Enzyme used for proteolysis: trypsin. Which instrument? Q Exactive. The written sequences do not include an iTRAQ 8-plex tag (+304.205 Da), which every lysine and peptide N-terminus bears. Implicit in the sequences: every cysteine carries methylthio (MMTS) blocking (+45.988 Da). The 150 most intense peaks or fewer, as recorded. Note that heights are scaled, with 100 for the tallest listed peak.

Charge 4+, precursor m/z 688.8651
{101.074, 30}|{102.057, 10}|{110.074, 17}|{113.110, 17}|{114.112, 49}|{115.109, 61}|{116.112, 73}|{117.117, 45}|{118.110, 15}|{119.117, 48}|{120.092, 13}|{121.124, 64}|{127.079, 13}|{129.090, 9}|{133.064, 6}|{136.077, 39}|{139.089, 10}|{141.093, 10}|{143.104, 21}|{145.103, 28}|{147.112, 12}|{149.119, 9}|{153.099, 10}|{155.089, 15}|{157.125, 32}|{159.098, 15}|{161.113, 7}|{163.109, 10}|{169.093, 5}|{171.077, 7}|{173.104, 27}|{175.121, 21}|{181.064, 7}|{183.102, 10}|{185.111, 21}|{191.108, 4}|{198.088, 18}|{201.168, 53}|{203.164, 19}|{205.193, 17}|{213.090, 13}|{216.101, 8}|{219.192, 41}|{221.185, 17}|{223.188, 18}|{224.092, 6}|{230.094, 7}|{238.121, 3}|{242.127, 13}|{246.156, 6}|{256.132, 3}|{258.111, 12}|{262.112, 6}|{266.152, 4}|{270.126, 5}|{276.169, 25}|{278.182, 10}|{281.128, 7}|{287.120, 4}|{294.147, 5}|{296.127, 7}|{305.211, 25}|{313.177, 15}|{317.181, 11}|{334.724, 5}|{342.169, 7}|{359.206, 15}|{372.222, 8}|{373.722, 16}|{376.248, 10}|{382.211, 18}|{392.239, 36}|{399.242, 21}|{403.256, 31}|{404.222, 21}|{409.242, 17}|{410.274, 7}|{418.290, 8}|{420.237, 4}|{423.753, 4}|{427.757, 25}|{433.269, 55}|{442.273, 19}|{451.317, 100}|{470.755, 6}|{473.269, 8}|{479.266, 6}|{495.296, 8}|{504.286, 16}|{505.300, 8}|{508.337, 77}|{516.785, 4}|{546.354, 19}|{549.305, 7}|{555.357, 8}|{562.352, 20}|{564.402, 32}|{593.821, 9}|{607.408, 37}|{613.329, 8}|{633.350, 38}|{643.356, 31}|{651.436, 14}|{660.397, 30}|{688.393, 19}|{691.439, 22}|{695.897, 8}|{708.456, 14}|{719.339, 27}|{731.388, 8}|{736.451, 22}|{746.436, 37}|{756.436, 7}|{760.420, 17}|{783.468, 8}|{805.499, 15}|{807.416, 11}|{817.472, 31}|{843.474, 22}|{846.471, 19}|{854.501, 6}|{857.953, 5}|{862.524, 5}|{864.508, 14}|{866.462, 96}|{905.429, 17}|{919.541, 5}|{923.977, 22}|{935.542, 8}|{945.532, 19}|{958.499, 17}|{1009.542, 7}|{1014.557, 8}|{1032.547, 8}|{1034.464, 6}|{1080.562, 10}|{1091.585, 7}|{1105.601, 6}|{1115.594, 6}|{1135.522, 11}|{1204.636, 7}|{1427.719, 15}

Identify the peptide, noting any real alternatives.
QLNM[+15.9949]VDPDEKDSIGNLPSR
Assignment confidence: confident

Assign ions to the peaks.
113.11 -> reporter; 114.11 -> reporter; 115.11 -> reporter; 116.11 -> reporter; 117.12 -> reporter; 118.11 -> reporter; 119.12 -> reporter; 175.12 -> y1; 305.21 -> cleaved tag; 313.18 -> y6-H2O++; 359.21 -> y3; 433.27 -> b1; 470.76 -> y9-H2O++; 546.35 -> b2; 643.36 -> y6; 660.40 -> b3; 695.90 -> y10++; 756.44 -> y7; 760.42 -> y11++; 843.47 -> y8; 857.95 -> y13-NH3++; 866.46 -> y13++; 923.98 -> y14++; 958.50 -> y9

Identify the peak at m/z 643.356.
The peak at m/z 643.356 is the ion y6, which here means the last 6 residues (GNLPSR), charge 1+.